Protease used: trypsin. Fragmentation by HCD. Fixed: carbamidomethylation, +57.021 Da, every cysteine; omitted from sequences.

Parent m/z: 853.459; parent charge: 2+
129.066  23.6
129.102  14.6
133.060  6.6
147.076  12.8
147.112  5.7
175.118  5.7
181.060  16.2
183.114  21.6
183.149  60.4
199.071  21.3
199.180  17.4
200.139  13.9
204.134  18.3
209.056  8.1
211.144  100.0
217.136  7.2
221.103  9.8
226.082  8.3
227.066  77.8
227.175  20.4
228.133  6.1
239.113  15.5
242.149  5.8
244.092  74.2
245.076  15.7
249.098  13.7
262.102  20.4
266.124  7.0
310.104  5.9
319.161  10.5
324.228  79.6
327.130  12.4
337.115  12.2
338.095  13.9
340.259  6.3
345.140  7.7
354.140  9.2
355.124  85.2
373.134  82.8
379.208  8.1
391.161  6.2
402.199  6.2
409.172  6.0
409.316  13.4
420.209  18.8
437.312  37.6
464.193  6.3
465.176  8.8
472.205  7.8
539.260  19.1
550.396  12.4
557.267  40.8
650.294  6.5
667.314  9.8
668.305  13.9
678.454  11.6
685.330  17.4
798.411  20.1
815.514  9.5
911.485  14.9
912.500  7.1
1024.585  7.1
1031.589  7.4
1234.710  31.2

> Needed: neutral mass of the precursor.
Result 1704.903 Da; calc: (m/z − 1.00728) × 2.

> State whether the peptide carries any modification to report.
No, none to report.

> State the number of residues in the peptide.
It contains 15 residues.

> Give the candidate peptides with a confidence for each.
EDQVPLIIIQHTDGK (99%)

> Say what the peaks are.
147.112 [y1 +K], 204.134 [y2 +G], 319.161 [y3 +D], 420.209 [y4 +T], 557.267 [y5 +H], 685.330 [y6 +Q], 798.411 [y7 +I], 911.485 [y8 +I], 1024.585 [y9 +I], 1234.710 [y11 +PL], 245.076 [b2 +ED], 373.134 [b3 +Q], 472.205 [b4 +V], 129.102 [y1-H2O], 402.199 [y4-H2O], 539.260 [y5-H2O], 667.314 [y6-H2O], 668.305 [y6-NH3], 227.066 [b2-H2O], 355.124 [b3-H2O], 345.140 [a3], 324.228 [int(PLI)], 340.259 [int(LII)], 354.140 [int(HTD)], 379.208 [int(IQH)], 437.312 [int(PLII)], 550.396 [int(PLIII)], 678.454 [int(PLIIIQ)]

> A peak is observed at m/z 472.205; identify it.
m/z 472.205 is labelled b4, which refers to the first 4 residues (EDQV), charge 1+.